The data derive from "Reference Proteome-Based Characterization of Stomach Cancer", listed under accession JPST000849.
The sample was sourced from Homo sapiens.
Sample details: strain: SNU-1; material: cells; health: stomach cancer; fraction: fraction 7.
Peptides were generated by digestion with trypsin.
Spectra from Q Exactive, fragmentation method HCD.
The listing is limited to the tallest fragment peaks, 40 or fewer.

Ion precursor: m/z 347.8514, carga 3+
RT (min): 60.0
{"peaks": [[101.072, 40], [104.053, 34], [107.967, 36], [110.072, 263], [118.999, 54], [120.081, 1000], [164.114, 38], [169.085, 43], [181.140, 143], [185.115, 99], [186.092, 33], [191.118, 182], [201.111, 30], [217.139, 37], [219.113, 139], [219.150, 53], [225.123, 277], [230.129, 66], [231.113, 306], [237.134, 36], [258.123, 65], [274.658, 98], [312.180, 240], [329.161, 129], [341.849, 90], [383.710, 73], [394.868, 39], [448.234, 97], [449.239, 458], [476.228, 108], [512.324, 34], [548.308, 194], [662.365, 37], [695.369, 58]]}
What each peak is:
- y1, 181.14
- y2, 312.18
- y3, 449.24
- y3++, 225.12
- y4, 548.31
- y4++, 274.66
- y5, 695.37
- y6++, 383.71
- y1-NH3, 164.11
- b2-H2O, 258.12
- b3-H2O, 329.16
- b4-H2O, 476.23
- a1, 101.07
- parent-H2O+++, 341.85
- internal FA-CO, 191.12
- internal FA, 219.11
- internal VH, 237.13
- immonium M, 104.05
- immonium H, 110.07
- immonium F, 120.08
Interpretation: QFAFVHMR[Label:13C(6)]
Chance of being right: 99%
Also possible: none close
Calculated monoisotopic mass: 1040.5321 Da
Mass error: +0.2 ppm
Cleavages seen: 6 of 7
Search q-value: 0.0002
From protein: RNA-binding protein 14 (RBM14, Q96PK6)
Location: 36-43
Species: Homo sapiens
Residues whose order the peaks leave open: Q1-F2